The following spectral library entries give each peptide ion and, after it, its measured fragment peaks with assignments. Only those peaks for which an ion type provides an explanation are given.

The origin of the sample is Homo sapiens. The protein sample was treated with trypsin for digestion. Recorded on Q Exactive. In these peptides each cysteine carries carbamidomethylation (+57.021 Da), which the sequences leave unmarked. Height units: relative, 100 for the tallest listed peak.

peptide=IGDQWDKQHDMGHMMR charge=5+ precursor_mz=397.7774
pk 143.118 24 "a2"
pk 159.092 64 "imm(W)"
pk 175.119 62 "y1"
pk 287.633 33 "y4^2"
pk 306.159 46 "y2"
pk 381.664 31 "y6^2"
pk 437.199 100 "y3"
pk 439.181 24 "y7^2"
pk 507.709 53 "y8^2"
pk 563.223 32 "y9-NH3^2"
pk 631.279 69 "y5"
pk 693.293 29 "y11^2"
pk 762.320 50 "y6"
pk 877.347 43 "y7"
Posterior probability: 0.99